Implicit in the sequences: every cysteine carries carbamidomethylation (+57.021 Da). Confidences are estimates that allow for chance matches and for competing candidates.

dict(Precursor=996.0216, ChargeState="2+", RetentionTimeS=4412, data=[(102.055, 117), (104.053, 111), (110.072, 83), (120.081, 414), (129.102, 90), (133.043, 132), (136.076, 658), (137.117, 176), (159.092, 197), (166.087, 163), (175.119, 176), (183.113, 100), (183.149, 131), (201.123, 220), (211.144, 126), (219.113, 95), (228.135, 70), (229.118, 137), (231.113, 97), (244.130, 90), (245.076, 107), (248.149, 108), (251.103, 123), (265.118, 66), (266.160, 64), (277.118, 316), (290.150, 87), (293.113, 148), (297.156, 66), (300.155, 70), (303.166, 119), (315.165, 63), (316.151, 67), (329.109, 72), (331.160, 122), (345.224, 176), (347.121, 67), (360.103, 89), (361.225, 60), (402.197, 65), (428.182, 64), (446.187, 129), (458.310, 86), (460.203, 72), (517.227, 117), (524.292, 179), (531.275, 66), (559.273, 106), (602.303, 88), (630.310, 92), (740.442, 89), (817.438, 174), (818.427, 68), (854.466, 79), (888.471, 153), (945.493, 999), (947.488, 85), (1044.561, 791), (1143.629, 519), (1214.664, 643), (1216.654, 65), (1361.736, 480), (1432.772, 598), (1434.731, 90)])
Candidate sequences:
  LDSSGVAFAVVGACQALGLR (prob. 0.99)
Modifications: only the fixed ones
Elemental formula: C86H143N25O27S
Precursor mass error: -1.0 ppm
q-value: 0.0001
Source protein: Menin (MEN1, O00255)
Position in protein: 152-171
Order taken from the database: L1-D2, S4-G5, C14-A16, G18-L19
Fragment ions:
y9	945.493
y10	1044.561
y12	1214.664
y14	1432.772
y11	1143.629
y13	1361.736
immonium F	120.081
a2	201.123
y3	345.224
y1	175.119
y7	817.438
y8	888.471
b2	229.118
immonium C(cam)	133.043
int(SSGV)	331.160
b6	559.273
int(AF)	219.113
b7	630.310
int(SGV)	244.130
int(AFA)	290.150
y4	458.310
b10	947.488
b5	460.203
int(GVA)	228.135
int(DSSG)	347.121
b3	316.151
a6	531.275
int(SGVA)	315.165

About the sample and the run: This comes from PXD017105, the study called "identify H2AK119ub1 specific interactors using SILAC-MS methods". The sample under study is from Homo sapiens. SILAC-labelled 293T nuclear extract; pull-down with biotinylated H2A or H2AK119ub1 mononucleosomes on streptavidin beads; light and heavy eluates combined, in-gel digested; nano-LC-MS/MS on Easy nLC 1000 with Q Exactive. Recorded for this sample: strain: HEK293T; material: nuclear extract pull-down; extract: mononucleosome pull-down, in-gel digest; bait: H2AK119ub1 mononucleosome and unmodified H2A mononucleosome mixed. Proteins were digested with trypsin. The spectra come from Q Exactive, and fragmentation was by HCD.